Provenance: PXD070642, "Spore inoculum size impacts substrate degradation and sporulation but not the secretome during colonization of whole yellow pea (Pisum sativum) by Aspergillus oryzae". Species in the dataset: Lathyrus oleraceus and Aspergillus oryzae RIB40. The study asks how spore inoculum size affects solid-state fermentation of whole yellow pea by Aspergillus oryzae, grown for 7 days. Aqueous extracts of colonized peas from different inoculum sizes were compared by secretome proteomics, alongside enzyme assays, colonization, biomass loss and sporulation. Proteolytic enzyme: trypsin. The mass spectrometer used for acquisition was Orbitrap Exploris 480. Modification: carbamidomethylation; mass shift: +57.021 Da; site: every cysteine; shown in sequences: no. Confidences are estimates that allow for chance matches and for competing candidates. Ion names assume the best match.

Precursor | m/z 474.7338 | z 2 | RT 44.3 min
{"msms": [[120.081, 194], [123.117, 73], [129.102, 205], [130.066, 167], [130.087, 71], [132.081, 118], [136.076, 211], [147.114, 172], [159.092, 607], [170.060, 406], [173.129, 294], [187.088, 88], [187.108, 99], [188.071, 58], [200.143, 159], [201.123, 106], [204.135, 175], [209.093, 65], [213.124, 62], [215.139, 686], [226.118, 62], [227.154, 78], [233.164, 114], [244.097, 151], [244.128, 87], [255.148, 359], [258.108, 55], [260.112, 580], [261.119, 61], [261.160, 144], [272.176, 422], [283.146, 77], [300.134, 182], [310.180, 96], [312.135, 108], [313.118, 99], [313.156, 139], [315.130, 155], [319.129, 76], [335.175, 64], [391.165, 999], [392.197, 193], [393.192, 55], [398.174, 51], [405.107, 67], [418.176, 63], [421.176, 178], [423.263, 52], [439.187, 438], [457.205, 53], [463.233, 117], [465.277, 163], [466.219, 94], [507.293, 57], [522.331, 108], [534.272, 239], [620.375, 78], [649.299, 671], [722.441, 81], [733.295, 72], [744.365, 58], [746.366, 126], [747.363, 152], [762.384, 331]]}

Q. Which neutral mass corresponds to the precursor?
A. The calculation (m/z − 1.00728) × 2 returns 947.453 Da.

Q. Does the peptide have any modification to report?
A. No, nothing to report.

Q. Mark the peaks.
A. y1-H2O (129.102) | y1-NH3 (130.087) | y1 (147.114) | W immonium (159.092) | y2-NH3 (187.108) | y2 (204.135) | int. DAA (258.108) | a2 (272.176) | int. DAAG (315.130) | y3 (335.175) | y4 (392.197) | y5 (463.233) | prec-NH3++ (466.219) | y6 (534.272) | y7 (649.299) | y8 (762.384)

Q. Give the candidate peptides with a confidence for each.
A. WLDAAGMGK
Estimated confidence: 99%

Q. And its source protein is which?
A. DNA, SC005 (AO090005000254, Q2USX2, Aspergillus oryzae), residues 16 to 24.

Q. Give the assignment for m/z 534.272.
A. m/z 534.272 is due to y6, that is, the last 6 residues (AAGMGK), charge 1+.

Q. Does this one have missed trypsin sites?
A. No, none.